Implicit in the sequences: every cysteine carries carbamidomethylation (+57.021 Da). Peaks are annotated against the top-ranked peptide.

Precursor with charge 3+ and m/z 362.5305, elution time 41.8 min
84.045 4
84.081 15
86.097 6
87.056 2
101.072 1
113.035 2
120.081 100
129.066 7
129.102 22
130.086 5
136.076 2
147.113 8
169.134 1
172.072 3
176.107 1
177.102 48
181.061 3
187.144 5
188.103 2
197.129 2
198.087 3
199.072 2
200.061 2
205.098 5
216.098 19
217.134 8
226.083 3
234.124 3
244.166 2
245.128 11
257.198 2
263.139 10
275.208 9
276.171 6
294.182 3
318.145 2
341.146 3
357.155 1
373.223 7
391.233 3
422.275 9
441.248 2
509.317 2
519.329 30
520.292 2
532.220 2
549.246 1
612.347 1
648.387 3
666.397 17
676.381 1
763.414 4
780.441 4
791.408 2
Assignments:
immonium K-NH3	84.081
immonium N	87.056
immonium F	120.081
y1-H2O	129.102
y1-NH3	130.086
y1	147.113
a2	177.102
int. TN-CO	188.103
int. TN-H2O	198.087
b2	205.098
int. TN	216.098
int. FP-CO	217.134
int. FP	245.128
y2-H2O	257.198
y2	275.208
int. FK	276.171
int. PFK	373.223
y3	422.275
y7++	441.248
y4	519.329
int. FPFK	520.292
b5-H2O	549.246
y5	666.397
y6-NH3	763.414
y6	780.441
Likeliest peptide: GFTNFPFKK
Match probability: 99%
Elemental formula: C54H76N12O12; Calculated monoisotopic mass: 1084.5706 Da; Precursor mass error: -0.8 ppm; Intensity explained: 81%; Backbone bonds with an ion: 7 of 8; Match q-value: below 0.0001; From protein: Large ribosomal subunit protein uL15 (rplO, A0A0B7GXM8); Precursor neutral mass: 1084.570 Da

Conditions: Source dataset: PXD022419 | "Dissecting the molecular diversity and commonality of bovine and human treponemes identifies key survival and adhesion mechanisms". Conditions of this sample: organism: Treponema phagedenis; material: cell pellet. The protease used was trypsin. The spectra were recorded on Q Exactive.